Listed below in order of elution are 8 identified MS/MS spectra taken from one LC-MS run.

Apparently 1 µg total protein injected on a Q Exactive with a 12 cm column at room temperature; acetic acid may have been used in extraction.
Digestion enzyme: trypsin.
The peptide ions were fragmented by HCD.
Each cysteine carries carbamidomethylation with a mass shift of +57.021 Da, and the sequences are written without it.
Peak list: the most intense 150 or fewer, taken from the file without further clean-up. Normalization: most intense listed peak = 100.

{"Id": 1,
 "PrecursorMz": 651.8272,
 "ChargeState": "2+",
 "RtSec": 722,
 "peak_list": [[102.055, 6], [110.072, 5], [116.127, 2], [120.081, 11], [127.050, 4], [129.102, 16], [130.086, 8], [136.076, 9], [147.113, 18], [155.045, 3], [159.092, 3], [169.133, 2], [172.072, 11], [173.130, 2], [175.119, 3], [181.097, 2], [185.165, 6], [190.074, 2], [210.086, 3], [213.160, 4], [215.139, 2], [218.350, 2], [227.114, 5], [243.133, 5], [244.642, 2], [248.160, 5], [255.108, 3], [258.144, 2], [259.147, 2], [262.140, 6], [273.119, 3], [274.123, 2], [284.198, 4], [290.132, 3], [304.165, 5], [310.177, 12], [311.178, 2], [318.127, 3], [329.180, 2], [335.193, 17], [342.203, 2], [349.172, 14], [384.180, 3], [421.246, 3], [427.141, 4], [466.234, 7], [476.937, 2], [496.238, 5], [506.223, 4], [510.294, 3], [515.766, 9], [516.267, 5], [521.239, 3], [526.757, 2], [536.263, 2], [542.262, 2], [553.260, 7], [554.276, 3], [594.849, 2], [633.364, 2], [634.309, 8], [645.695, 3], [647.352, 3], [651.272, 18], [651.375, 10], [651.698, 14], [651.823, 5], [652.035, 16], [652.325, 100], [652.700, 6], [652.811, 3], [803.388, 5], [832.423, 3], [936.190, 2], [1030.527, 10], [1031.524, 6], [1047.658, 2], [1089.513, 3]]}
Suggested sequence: GNTPTNAHSIYK
Reliability: confident
Fragment assignments:
147.113: y1 +K
310.177: y2 +Y
510.294: y4 +SI
647.352: y5 +H
832.423: y7 +NA
1030.527: y9 +PT
515.766: y9++
172.072: b2 +GN
273.119: b3 +T
129.102: y1-H2O
130.086: y1-NH3
155.045: b2-NH3
255.108: b3-H2O
651.823: p++
110.072: imm(H)
136.076: imm(Y)
311.178: y2 iso1
516.267: y9++ iso1
1031.524: y9 iso1

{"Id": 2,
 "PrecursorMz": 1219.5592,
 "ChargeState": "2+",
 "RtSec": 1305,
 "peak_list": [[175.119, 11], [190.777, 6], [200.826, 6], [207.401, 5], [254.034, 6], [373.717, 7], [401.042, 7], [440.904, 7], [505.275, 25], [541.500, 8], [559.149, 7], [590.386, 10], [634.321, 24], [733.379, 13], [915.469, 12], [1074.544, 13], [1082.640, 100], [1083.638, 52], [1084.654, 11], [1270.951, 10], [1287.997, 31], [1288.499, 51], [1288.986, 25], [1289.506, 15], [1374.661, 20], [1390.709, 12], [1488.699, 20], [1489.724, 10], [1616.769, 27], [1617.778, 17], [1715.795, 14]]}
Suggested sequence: ASSSTSSDVQNGGGENGGIVETQTR
Reliability: probable
Fragment assignments:
175.119: y1 +R
505.275: y4 +TQT
634.321: y5 +E
733.379: y6 +V
1074.544: y10
1374.661: y14
1488.699: y15 +N
1616.769: y16 +Q
1617.778: y16 iso1

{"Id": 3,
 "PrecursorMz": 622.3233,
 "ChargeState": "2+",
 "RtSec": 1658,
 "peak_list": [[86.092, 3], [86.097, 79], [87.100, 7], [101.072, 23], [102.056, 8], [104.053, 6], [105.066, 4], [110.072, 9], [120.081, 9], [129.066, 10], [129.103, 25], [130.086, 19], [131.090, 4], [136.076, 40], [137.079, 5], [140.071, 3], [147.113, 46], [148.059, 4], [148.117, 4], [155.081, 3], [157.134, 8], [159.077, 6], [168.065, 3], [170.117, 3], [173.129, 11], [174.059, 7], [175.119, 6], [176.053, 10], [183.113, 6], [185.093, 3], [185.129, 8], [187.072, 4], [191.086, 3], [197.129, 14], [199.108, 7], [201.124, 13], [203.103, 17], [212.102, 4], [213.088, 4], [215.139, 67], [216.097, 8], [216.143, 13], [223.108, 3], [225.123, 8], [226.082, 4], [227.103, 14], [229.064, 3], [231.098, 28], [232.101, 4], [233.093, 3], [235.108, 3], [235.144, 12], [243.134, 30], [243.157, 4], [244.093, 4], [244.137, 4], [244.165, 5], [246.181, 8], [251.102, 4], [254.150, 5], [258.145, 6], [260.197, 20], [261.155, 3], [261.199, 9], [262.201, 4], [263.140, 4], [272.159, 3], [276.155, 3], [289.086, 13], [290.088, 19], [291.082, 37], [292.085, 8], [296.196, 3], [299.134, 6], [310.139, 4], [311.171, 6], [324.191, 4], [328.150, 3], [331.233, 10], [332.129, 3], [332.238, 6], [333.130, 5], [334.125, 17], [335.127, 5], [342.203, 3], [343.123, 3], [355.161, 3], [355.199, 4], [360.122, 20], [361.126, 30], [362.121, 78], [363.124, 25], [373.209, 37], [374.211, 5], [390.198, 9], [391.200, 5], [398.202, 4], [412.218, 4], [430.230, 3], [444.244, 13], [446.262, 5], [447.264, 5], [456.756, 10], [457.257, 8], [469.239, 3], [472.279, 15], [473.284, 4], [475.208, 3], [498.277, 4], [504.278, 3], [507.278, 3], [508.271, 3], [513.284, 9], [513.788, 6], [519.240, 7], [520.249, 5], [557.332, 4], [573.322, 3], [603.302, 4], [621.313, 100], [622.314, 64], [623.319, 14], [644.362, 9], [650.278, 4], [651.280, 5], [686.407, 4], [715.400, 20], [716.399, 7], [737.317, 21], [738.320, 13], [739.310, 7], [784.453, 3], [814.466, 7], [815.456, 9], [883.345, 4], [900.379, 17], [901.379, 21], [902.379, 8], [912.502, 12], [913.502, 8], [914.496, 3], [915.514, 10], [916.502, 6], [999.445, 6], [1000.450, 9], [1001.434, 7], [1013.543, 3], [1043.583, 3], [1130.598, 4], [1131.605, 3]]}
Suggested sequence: TETPELTPEVK
Reliability: confident
Fragment assignments:
147.113: y1 +K
246.181: y2 +V
472.279: y4 +PE
573.322: y5 +T
686.407: y6 +L
815.456: y7 +E
912.502: y8 +P
456.756: y8++
1013.543: y9 +T
507.278: y9++
231.098: b2 +TE
129.103: y1-H2O
130.086: y1-NH3
498.277: y9-H2O++
213.088: b2-H2O
203.103: a2
310.139: internal ETP-H2O
328.150: internal ETP
86.097: imm(L/I)
102.056: imm(E)
87.100: imm(L/I) iso1
131.090: y1-NH3 iso1
148.117: y1 iso1
232.101: b2 iso1
457.257: y8++ iso1
473.284: y4 iso1
913.502: y8 iso1

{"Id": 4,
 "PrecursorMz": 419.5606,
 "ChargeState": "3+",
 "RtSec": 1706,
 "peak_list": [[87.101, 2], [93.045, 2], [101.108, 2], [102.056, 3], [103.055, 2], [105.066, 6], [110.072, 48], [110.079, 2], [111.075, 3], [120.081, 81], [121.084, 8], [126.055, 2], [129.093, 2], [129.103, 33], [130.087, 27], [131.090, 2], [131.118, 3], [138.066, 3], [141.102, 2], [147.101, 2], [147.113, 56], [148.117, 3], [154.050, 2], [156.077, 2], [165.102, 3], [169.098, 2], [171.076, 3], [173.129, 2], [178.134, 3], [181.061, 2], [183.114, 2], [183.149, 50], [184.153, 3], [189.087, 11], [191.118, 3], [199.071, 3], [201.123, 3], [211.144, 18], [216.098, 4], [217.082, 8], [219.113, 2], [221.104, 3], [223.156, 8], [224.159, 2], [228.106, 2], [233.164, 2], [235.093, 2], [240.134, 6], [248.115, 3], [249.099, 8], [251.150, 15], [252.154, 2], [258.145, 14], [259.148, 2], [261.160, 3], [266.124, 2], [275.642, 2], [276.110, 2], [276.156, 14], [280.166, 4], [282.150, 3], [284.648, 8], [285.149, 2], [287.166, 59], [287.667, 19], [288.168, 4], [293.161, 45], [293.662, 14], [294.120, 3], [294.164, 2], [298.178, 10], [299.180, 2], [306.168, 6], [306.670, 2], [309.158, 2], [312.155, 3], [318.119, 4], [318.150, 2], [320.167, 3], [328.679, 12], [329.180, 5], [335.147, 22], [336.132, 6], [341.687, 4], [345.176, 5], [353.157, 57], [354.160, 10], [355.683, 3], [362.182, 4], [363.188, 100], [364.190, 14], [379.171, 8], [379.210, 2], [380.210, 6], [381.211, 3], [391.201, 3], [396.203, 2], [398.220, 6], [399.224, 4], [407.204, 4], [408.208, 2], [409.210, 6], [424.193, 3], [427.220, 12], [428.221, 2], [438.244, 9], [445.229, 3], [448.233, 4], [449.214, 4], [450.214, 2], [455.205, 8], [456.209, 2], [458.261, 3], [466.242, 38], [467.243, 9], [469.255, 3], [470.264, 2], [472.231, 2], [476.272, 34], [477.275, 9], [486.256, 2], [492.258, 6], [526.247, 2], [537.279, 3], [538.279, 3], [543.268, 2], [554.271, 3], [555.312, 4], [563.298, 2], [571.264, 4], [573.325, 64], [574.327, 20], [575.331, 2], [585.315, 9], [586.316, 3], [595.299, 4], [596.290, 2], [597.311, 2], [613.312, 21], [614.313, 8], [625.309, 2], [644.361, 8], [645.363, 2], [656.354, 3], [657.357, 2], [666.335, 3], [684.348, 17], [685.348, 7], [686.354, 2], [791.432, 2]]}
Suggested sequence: SQHLFAPISEK
Reliability: confident
Fragment assignments:
147.113: y1 +K
276.156: y2 +E
363.188: y3 +S
476.272: y4 +I
573.325: y5 +P
287.166: y5++
644.361: y6 +A
791.432: y7 +F
585.315: y10++ +QHL
216.098: b2 +SQ
353.157: b3 +H
466.242: b4 +L
613.312: b5 +F
684.348: b6 +A
391.201: b7++ +P
129.103: y1-H2O
130.087: y1-NH3
258.145: y2-H2O
345.176: y3-H2O
458.261: y4-H2O
555.312: y5-H2O
199.071: b2-NH3
335.147: b3-H2O
336.132: b3-NH3
448.233: b4-H2O
449.214: b4-NH3
595.299: b5-H2O
666.335: b6-H2O
438.244: a4
656.354: a6
141.102: internal AP-CO
169.098: internal AP
173.129: internal IS-CO
183.114: internal IS-H2O
183.149: internal PI-CO
189.087: internal SE-CO
191.118: internal FA-CO
201.123: internal IS
211.144: internal PI
217.082: internal SE
219.113: internal FA
223.156: internal HL-CO
233.164: internal LF-CO
251.150: internal HL
261.160: internal LF
266.124: internal QH
280.166: internal PIS-H2O
298.178: internal PIS
379.210: internal QHL
398.220: internal HLF
427.220: internal PISE
469.255: internal HLFA
101.108: imm(K)
102.056: imm(E)
110.072: imm(H)
120.081: imm(F)
111.075: imm(H) iso1
121.084: imm(F) iso1
131.090: y1-NH3 iso1
148.117: y1 iso1
184.153: internal PI-CO iso1
224.159: internal HL-CO iso1
252.154: internal HL iso1
259.148: y2-H2O iso1
287.667: y5++ iso1
288.168: y5++ iso2
299.180: internal PIS iso1
354.160: b3 iso1
364.190: y3 iso1
428.221: internal PISE iso1
450.214: b4-NH3 iso1
467.243: b4 iso1
477.275: y4 iso1
574.327: y5 iso1
575.331: y5 iso2
614.313: b5 iso1
645.363: y6 iso1
657.357: a6 iso1
685.348: b6 iso1
686.354: b6 iso2

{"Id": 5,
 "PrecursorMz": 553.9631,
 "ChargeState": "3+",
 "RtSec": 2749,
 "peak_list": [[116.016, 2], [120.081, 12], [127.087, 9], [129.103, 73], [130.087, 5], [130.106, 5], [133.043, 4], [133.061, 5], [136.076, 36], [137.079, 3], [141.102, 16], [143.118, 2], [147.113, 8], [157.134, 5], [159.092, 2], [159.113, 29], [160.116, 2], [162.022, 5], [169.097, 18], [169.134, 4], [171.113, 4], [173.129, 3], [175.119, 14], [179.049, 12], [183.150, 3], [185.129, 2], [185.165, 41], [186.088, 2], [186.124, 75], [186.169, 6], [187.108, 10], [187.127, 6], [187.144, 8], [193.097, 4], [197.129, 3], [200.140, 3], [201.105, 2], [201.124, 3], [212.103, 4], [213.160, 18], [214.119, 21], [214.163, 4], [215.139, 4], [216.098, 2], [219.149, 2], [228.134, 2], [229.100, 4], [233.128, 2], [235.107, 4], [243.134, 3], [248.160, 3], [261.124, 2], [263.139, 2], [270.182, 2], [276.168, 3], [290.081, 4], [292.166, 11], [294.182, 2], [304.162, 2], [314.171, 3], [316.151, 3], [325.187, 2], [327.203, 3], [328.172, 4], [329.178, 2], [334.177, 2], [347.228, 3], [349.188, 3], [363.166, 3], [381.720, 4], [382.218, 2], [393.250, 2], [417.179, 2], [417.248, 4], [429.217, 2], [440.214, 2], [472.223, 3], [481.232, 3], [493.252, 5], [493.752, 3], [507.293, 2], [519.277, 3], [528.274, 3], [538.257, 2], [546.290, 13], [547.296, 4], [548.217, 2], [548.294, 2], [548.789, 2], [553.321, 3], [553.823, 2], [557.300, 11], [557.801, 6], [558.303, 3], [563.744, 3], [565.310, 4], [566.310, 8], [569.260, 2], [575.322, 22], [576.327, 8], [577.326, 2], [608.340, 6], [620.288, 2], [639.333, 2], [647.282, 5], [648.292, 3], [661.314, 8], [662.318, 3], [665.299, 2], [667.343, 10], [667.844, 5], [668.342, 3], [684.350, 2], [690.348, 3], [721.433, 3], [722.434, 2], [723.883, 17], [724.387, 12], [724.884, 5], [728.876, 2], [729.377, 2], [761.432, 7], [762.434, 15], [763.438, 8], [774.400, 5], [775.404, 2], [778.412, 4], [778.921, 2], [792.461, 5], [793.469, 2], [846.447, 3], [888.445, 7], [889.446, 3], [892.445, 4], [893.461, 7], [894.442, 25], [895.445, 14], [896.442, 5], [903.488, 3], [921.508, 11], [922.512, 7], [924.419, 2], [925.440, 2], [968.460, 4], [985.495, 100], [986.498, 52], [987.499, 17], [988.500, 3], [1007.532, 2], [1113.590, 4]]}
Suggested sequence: NVLGYKPNLDELER
Reliability: confident
Fragment assignments:
175.119: y1 +R
304.162: y2 +E
417.248: y3 +L
546.290: y4 +E
661.314: y5 +D
774.400: y6 +L
888.445: y7 +N
985.495: y8 +P
493.252: y8++
1113.590: y9 +K
557.300: y9++
667.343: y11++ +GY
723.883: y12++ +L
214.119: b2 +NV
327.203: b3 +L
528.274: y4-H2O
968.460: y8-NH3
548.789: b10-H2O++
186.124: a2
270.182: internal VLG
325.187: internal PNL
334.177: internal LGY
349.188: internal GYK
440.214: internal PNLD
569.260: internal PNLDE
136.076: imm(Y)
137.079: imm(Y) iso1
187.127: a2 iso1
493.752: y8++ iso1
547.296: y4 iso1
548.294: y4 iso2
557.801: y9++ iso1
558.303: y9++ iso2
662.318: y5 iso1
667.844: y11++ iso1
668.342: y11++ iso2
724.387: y12++ iso1
724.884: y12++ iso2
775.404: y6 iso1
889.446: y7 iso1
986.498: y8 iso1
987.499: y8 iso2
988.500: y8 iso3

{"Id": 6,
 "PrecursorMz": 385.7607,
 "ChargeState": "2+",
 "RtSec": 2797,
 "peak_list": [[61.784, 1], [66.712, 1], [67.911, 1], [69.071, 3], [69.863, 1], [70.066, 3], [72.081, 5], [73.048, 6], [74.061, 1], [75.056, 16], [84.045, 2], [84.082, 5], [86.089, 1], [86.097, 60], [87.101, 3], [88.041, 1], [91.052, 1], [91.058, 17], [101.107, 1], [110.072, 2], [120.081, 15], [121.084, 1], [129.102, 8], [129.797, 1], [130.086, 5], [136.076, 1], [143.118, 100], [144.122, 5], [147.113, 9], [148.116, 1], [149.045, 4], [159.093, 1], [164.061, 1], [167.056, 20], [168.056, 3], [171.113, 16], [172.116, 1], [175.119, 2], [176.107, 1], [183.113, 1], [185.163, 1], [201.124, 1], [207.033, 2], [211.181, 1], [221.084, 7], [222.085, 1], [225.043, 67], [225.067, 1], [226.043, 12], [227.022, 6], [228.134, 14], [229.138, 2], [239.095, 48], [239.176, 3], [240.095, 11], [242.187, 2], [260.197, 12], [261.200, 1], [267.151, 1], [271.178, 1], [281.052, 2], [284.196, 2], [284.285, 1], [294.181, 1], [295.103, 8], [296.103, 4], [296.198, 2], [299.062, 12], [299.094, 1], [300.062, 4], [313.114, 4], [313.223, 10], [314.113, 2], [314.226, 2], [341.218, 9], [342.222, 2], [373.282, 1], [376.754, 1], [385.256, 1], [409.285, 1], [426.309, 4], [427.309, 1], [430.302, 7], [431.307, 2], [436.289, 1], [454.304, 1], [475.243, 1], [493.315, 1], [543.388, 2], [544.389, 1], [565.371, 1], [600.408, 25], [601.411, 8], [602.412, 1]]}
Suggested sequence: GIGLGLLK
Reliability: confident
Fragment assignments:
147.113: y1 +K
260.197: y2 +L
373.282: y3 +L
430.302: y4 +G
543.388: y5 +L
600.408: y6 +G
171.113: b2 +GI
228.134: b3 +G
341.218: b4 +L
129.102: y1-H2O
130.086: y1-NH3
242.187: y2-H2O
493.315: b6-H2O
143.118: a2
313.223: a4
376.754: p-H2O++
284.196: internal IGL
84.082: imm(K-NH3)
86.097: imm(L/I)
101.107: imm(K)
87.101: imm(L/I) iso1
144.122: a2 iso1
148.116: y1 iso1
172.116: b2 iso1
229.138: b3 iso1
261.200: y2 iso1
314.226: a4 iso1
342.222: b4 iso1
431.307: y4 iso1
544.389: y5 iso1
601.411: y6 iso1
602.412: y6 iso2

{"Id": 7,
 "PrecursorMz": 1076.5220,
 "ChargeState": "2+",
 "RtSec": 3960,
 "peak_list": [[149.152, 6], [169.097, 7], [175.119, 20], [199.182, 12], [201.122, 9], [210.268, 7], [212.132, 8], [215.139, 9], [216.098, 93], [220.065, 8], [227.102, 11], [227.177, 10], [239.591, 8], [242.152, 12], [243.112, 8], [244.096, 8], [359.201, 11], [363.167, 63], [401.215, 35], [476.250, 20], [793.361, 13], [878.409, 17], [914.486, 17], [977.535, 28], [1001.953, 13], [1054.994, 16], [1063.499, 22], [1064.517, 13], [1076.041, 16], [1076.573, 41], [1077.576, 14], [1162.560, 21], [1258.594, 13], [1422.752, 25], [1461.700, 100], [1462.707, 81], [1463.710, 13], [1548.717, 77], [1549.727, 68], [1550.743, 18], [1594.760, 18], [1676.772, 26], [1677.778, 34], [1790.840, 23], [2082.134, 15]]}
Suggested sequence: TNFLQSPAMVNAWYQPER
Reliability: confident
Fragment assignments:
175.119: y1 +R
401.215: y3 +PE
878.409: y6 +WYQ
1063.499: y8 +NA
1162.560: y9 +V
1461.700: y12 +PAM
1548.717: y13 +S
1676.772: y14 +Q
216.098: b2 +TN
363.167: b3 +F
476.250: b4 +L
169.097: internal PA
227.102: internal PE
242.152: internal LQ
1462.707: y12 iso1
1463.710: y12 iso2
1549.727: y13 iso1
1550.743: y13 iso2
1677.778: y14 iso1

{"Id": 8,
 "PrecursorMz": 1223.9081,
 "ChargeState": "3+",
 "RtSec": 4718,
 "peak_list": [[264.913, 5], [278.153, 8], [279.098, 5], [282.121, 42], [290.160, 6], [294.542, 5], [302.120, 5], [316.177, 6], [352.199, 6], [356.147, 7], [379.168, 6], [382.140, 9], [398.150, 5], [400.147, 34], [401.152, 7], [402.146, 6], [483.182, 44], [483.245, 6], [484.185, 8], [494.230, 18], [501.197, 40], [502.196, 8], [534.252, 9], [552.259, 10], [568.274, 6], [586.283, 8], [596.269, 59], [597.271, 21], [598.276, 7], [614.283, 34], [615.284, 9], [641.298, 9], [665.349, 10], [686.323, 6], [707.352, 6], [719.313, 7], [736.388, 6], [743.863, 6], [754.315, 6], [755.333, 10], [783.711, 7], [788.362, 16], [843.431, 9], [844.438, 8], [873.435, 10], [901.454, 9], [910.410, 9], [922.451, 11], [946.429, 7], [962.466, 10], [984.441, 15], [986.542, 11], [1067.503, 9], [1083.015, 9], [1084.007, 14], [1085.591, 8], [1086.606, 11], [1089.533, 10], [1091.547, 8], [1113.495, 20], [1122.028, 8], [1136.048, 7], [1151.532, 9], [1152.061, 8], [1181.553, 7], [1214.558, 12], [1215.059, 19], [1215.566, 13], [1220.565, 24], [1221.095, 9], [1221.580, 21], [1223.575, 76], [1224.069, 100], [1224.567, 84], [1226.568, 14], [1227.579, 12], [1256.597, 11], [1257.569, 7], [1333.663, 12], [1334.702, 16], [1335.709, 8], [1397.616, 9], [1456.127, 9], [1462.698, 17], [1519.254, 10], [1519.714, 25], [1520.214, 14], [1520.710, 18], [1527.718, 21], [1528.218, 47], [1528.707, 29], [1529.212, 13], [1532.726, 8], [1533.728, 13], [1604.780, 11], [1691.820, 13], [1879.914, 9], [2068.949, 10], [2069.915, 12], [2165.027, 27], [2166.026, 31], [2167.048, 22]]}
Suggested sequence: ISSIEM(ox)TCASKSGHPTSSTSAAEIMSTLFFSEMK
Reliability: probable
Fragment assignments:
278.153: y2 +MK
494.230: y4 +SE
641.298: y5 +F
788.362: y6 +F
901.454: y7 +L
1089.533: y9 +ST
1220.565: y10 +M
1333.663: y11 +I
1462.698: y12 +E
1533.728: y13 +A
1604.780: y14 +A
1691.820: y15 +S
1879.914: y17 +ST
2165.027: y20 +PTS
1083.015: y20++
1151.532: y21++ +H
1214.558: y23-H2O++
282.121: internal SGH
1215.059: y23-H2O++ iso1
1215.566: y23-H2O++ iso2
2166.026: y20 iso1